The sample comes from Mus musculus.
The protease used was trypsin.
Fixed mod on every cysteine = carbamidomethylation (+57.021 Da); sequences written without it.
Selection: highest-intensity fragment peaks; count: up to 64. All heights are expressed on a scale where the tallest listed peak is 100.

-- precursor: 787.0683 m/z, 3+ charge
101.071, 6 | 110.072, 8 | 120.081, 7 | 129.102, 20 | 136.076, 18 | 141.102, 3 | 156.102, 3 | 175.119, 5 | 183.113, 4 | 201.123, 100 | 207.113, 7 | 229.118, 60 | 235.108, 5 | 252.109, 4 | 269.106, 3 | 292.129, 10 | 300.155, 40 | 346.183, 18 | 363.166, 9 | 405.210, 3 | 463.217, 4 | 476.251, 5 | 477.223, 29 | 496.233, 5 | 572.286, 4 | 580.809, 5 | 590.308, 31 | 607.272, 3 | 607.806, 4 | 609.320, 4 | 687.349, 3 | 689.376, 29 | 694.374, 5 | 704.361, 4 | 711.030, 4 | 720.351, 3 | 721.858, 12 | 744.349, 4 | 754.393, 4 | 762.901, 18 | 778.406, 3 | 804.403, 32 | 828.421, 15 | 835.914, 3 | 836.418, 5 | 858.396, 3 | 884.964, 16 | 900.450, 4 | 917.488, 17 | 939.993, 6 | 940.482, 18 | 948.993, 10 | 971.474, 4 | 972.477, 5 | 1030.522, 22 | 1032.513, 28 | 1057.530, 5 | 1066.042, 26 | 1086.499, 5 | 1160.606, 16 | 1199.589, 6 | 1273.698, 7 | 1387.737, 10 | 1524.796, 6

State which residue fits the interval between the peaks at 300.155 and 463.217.
Measured gap 163.062 versus residue mass 163.063: a match to tyrosine (Y).

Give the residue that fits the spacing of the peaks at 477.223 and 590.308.
The two peaks differ by 113.085; this matches leucine or isoleucine (L/I), residue mass 113.084.

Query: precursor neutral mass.
The neutral mass is 2358.183 Da, from (m/z − 1.00728) × 3.

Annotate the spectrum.
a2+ 201.123 | b2+ 229.118 | b3+ 300.155 | y8+ 804.403 | y6+ 590.308 | y7+ 689.376 | y5+ 477.223 | y10+ 1032.513 | y19++ 1066.042 | y18++ 1030.522 | y17-NH3++ 940.482 | y14++ 762.901 | y4+ 346.183 | imm. Y 136.076 | y9+ 917.488 | y16++ 884.964 | y11+ 1160.606 | y15++ 828.421 | b12++ 721.858 | y17++ 948.993 | y13+ 1387.737 | internal YQ 292.129 | internal AYQ 363.166 | imm. H 110.072 | y12+ 1273.698 | internal AY-CO 207.113 | y17-H2O++ 939.993 | b10+ 1199.589 | imm. Q 101.071 | y14+ 1524.796 | internal AY 235.108 | b9+ 1086.499 | y11++ 580.809 | y19-NH3++ 1057.530 | internal LMHN 496.233 | b14++ M+1 836.418 | y13++ 694.374 | internal IAYQ 476.251 | y1+ 175.119 | internal HN 252.109 | b6+ 704.361 | b4+ 463.217 | y14-NH3++ 754.393 | y19+++ 711.030 | b13++ 778.406 | internal MH 269.106 | y18+++ 687.349 | b14++ 835.914

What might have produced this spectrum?
DIAYQLMHNIKDIDVIMGGGR
Match probability: 99%